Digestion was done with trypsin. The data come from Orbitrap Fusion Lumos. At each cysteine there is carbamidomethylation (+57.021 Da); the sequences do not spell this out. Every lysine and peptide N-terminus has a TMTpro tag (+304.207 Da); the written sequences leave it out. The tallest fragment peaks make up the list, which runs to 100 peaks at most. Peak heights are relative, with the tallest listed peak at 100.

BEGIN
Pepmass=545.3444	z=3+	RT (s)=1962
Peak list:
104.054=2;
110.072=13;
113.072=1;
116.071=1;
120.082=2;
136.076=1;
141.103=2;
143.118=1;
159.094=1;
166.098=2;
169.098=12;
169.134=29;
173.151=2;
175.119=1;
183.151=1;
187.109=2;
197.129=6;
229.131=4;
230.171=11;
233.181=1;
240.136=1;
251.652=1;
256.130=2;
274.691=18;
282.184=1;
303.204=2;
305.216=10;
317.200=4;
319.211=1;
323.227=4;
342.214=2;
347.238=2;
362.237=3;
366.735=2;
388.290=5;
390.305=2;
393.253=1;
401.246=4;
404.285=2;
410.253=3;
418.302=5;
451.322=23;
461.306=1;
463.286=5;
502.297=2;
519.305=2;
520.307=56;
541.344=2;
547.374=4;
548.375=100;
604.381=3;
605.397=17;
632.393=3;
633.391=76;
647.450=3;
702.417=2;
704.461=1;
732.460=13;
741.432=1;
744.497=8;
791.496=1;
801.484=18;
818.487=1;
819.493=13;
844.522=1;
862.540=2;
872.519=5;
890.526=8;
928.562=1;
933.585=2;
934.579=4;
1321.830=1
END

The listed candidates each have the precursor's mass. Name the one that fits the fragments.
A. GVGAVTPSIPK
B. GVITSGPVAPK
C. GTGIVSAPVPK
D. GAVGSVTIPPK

It is C, GTGIVSAPVPK. Series b and y, matched ions: 5 for A, 6 for B, 12 for C and 4 for D.

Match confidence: confident
Labelled peaks:
548.375: y_2
633.391: b_4
520.307: b_3
169.134: internal PV-CO
451.322: y_1
274.691: y_2++
801.484: b_6-H2O
605.397: a_4
732.460: b_5
819.493: b_6
169.098: internal AP
305.216: intact tag
744.497: y_4
890.526: b_7
197.129: internal PV
872.519: b_7-H2O
463.286: b_2
647.450: y_3
362.237: b_1
862.540: a_7
502.297: b_3-H2O
256.130: internal SAP
187.109: internal VS
141.103: internal AP-CO
704.461: a_5
791.496: a_6